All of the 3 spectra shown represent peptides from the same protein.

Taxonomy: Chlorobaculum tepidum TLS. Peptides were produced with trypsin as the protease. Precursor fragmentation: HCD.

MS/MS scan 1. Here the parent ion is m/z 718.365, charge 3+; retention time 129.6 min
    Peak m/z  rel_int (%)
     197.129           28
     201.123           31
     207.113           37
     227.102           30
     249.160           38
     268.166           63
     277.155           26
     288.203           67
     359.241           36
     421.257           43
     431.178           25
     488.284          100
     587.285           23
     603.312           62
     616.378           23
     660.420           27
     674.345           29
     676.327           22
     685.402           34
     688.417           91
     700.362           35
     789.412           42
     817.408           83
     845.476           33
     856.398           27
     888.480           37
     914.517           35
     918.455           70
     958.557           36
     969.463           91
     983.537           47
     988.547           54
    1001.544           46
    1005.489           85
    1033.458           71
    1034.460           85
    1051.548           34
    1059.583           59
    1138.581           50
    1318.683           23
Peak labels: 288.203: y2; 488.284: y4; 603.312: y5; 817.408: y7; 918.455: y8; 1005.489: y9; 421.257: b4; 688.417: b7; 914.517: b9; 1001.544: b10; 983.537: b10-H2O; 1318.683: b13-H2O; 660.420: a7; 201.123: int TV; 227.102: int PE; 268.166: int PGL; 431.178: int TVDD
Best hit: VALHPGLPESFSTVDDAELR
Chance of being right: 99%

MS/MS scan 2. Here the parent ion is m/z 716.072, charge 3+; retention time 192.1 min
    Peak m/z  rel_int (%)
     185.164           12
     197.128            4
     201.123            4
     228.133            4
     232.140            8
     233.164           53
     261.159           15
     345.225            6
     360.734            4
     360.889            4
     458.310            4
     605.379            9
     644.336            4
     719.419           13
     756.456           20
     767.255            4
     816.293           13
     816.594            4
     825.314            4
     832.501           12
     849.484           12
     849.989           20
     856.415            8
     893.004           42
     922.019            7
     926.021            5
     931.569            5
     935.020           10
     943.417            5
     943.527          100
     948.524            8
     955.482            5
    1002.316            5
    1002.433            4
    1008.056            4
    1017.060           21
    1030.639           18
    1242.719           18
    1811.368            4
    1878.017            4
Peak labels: 232.140: y2; 345.225: y3; 458.310: y4; 605.379: y5; 719.419: y6; 832.501: y7; 931.569: y8; 1030.639: y9; 1242.719: y11; 756.456: y13^2; 849.484: y15^2; 893.004: y16^2; 943.527: y17^2; 1017.060: y18^2; 261.159: b2; 935.020: y17-NH3^2; 1008.056: y18-H2O^2; 233.164: a2; 228.133: int LN; 849.989: y15^2 isotope
Best hit: LFTSGELRPDVVLNFLLGR
Chance of being right: 99%

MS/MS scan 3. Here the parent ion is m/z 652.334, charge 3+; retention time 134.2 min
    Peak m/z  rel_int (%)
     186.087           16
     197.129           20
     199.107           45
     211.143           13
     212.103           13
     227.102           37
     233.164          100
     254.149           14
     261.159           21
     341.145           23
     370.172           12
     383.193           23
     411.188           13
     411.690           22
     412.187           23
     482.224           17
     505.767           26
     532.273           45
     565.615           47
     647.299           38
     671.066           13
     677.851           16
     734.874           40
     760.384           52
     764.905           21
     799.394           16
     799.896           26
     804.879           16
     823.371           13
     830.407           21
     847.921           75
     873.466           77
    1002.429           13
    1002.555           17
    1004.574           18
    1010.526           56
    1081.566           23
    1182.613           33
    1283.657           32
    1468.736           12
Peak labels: 532.273: y4; 647.299: y5; 760.384: y6; 873.466: y7; 1010.526: y8; 505.767: y8^2; 1081.566: y9; 1182.613: y10; 1283.657: y11; 677.851: y12^2; 1468.736: y13; 734.874: y13^2; 799.394: y14^2; 847.921: y15^2; 565.615: y15^3; 261.159: b2; 233.164: a2; 186.087: int NA; 199.107: int PE-CO; 211.143: int LP; 227.102: int PE; 341.145: int PEN; 799.896: y14^2 isotope
Best hit: FLPENATTAHLLDEVER
Chance of being right: 99%

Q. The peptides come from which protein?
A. CobN protein, putative (CT0422, Q8KFA5).

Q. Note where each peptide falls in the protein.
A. VALHPGLPESFSTVDDAELR (7-26), LFTSGELRPDVVLNFLLGR (148-166), FLPENATTAHLLDEVER (569-585).

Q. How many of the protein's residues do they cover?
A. The sequence coverage is 56 of 1179 residues, equal to 5%.